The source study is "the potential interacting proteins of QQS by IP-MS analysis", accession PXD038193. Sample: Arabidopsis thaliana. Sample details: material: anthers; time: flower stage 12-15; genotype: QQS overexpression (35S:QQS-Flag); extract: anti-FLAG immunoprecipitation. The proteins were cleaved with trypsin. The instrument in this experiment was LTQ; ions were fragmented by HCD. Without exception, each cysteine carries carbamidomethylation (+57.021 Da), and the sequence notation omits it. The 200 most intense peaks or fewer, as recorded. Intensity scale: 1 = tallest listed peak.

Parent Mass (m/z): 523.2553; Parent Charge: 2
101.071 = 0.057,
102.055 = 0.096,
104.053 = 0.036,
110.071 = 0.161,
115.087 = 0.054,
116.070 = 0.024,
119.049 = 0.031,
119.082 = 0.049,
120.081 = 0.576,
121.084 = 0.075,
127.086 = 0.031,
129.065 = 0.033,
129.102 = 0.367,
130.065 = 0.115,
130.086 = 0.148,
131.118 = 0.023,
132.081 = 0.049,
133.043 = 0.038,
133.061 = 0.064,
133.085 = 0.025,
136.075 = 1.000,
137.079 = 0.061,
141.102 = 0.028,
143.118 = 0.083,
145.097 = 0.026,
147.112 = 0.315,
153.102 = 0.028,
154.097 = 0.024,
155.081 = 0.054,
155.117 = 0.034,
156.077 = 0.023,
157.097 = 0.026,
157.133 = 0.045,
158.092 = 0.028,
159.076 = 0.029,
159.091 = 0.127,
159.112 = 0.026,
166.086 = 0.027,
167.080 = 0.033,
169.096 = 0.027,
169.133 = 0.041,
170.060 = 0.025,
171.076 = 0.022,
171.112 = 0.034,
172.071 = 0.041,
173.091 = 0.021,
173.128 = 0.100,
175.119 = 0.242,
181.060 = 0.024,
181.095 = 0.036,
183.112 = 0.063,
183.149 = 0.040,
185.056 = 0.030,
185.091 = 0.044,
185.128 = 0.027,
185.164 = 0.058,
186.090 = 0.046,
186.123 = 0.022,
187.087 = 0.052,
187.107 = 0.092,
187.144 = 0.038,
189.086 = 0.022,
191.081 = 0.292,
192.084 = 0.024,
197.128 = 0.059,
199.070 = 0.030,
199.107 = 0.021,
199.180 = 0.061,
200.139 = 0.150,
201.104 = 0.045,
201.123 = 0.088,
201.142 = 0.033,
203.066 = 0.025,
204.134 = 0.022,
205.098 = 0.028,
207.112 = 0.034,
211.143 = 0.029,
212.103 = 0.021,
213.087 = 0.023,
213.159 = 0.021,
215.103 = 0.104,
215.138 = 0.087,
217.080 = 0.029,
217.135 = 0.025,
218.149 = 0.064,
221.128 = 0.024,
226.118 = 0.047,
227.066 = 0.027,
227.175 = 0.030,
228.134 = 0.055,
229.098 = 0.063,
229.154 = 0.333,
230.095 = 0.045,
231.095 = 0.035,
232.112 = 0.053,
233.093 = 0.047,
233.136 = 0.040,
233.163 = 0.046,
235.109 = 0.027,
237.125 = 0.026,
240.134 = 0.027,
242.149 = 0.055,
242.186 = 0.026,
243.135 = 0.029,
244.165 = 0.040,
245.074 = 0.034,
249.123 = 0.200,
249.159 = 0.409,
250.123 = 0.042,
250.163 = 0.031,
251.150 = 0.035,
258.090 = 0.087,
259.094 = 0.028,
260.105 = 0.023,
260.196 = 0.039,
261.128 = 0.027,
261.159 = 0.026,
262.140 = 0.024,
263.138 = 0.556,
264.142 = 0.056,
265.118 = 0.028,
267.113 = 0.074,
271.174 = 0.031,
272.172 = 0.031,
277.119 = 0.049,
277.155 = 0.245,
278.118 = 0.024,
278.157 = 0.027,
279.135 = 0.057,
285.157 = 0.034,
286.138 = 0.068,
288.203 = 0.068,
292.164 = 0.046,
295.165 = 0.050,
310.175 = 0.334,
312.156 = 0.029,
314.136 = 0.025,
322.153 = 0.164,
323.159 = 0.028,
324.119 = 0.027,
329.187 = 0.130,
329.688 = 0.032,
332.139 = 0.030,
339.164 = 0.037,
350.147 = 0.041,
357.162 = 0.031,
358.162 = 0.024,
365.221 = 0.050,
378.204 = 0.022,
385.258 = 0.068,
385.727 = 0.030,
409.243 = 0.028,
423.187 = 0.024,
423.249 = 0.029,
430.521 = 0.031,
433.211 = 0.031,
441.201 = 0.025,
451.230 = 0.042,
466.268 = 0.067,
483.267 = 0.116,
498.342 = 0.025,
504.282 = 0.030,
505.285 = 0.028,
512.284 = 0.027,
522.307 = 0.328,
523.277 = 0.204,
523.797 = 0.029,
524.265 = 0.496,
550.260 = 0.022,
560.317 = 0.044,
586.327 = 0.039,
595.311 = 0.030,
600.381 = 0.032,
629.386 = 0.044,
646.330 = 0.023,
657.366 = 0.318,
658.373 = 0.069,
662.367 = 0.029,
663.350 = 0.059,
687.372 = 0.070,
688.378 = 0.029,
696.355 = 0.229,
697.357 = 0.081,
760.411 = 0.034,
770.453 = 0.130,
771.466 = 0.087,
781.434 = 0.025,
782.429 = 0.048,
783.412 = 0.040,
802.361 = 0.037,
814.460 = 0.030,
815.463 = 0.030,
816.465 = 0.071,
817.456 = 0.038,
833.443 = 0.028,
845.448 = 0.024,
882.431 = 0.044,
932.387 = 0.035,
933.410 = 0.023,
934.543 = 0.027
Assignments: imm. E at 102.055 | imm. F at 120.081 | imm. F isotope at 121.084 | y(1)-H2O at 129.102 | y(1)-NH3 at 130.086 | imm. Y at 136.075 | imm. Y isotope at 137.079 | y(1) at 147.112 | imm. W at 159.091 | y(2)-H2O at 200.139 | y(2)-NH3 at 201.123 | y(2)-H2O isotope at 201.142 | y(2) at 218.149 | a(2) at 322.153 | a(2) isotope at 323.159 | b(2)-H2O at 332.139 | b(2) at 350.147 | y(3) at 365.221 | y(7)-NH3++ at 433.211 | y(4) at 466.268 | y(5) at 595.311 | y(6) at 696.355 | y(6) isotope at 697.357 | y(7) at 882.431
Matches: {"YWTETFAK": "99%"}
PTMs: none
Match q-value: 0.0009
Organism: Arabidopsis thaliana
Residues whose order the peaks leave open: none